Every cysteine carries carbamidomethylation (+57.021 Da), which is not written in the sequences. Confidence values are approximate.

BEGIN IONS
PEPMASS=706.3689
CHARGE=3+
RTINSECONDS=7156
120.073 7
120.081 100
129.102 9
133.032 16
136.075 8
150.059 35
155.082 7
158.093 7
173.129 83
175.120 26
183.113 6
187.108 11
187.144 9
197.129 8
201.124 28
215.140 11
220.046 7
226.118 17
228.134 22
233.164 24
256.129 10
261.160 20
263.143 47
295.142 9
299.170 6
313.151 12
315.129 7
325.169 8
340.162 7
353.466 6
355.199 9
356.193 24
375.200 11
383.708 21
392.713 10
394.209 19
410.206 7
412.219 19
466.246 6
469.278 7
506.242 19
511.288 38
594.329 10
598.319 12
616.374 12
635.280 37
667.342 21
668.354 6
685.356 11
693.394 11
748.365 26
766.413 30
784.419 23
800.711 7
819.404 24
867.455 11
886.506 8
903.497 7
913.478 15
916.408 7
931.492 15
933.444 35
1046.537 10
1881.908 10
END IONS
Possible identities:
1. LNQIGTLTETLNAIEMAER (high)
Modified residues: none | Error: +0.7 ppm | Intensity explained: 23% | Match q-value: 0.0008
What each peak is: 158.093 [y(1)-NH3] | 175.120 [y(1)] | 228.134 [b(2)] | 299.170 [internal-QIG] | 356.193 [b(3)] | 375.200 [y(3)] | 410.206 [y(7)++] | 469.278 [b(4)] | 506.242 [y(4)] | 635.280 [y(5)] | 748.365 [y(6)] | 819.404 [y(7)] | 933.444 [y(8)] | 1046.537 [y(9)]

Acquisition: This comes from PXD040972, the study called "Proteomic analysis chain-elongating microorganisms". Conditions of this sample: organism: Clostridium kluyveri-dominated enrichment culture; material: cell pellet; medium: mineral medium. Protease used: trypsin. Acquired on Q Exactive with HCD.